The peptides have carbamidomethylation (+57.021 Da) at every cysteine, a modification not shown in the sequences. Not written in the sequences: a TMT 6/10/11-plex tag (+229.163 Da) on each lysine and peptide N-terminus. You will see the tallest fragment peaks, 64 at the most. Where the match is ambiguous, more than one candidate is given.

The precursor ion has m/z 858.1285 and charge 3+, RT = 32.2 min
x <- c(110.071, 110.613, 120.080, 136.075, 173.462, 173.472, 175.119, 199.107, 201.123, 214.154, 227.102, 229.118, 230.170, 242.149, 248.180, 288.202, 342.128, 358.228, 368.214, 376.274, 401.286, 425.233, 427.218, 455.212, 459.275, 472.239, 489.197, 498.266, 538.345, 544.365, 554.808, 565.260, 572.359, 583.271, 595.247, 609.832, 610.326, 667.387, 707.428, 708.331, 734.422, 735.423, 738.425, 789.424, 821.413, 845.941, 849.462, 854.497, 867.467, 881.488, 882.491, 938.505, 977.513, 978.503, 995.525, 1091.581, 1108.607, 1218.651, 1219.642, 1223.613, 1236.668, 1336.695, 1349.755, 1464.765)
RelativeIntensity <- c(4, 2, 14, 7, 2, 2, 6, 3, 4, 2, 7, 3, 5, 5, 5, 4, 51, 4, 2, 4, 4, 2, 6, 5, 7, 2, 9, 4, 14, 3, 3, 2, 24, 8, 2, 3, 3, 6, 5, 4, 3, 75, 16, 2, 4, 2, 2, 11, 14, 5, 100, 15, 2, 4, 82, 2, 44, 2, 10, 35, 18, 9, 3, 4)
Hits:
1. QTLYFPEDIQLGAEAEHLIR, probable, 90%
Modifications: only the fixed ones; Chemical formula: C114[13C]4H183N28[15N]O35; Taxon: Chaetomium thermophilum; Precursor neutral mass: 2571.364 Da
Ions assigned:
- 110.071: immonium H
- 120.080: immonium F
- 136.075: immonium Y
- 175.119: y1
- 199.107: internal-PE-CO
- 201.123: internal-DI-CO
- 214.154: internal-IQ-CO
- 227.102: internal-PE
- 229.118: internal-DI
- 230.170: cleaved tag
- 242.149: internal-IQ
- 288.202: y2
- 342.128: internal-PED
- 358.228: b1
- 401.286: y3
- 425.233: y7-H2O++
- 455.212: internal-PEDI
- 459.275: b2
- 489.197: internal-FPED
- 498.266: y9++
- 538.345: y4
- 544.365: a3
- 554.808: y10++
- 572.359: b3
- 583.271: internal-PEDIQ
- 609.832: y11-H2O++
- 610.326: y11-NH3++
- 667.387: y5
- 707.428: a4
- 735.423: b4
- 738.425: y6
- 845.941: y15++
- 849.462: y7-H2O
- 854.497: a5
- 867.467: y7
- 882.491: b5
- 938.505: y8
- 977.513: y9-H2O
- 978.503: y9-NH3
- 995.525: y9
- 1218.651: y11-H2O
- 1219.642: y11-NH3
- 1223.613: b8
- 1236.668: y11
- 1336.695: b9
- 1349.755: y12
- 1464.765: b10

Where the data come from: Sample from Thermochaetoides thermophila. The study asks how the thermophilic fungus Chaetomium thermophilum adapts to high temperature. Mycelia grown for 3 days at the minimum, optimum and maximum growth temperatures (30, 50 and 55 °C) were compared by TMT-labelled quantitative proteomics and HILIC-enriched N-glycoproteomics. Sample conditions: strain: CGMCC 3.17990; material: mycelium; medium: CCM medium; time: 3 days growth; temperature: 30, 50 and 55 °C mixed in one TMT set; fraction: 15. Proteolysis was carried out with trypsin. Instrument: Q Exactive Plus; fragmentation: HCD.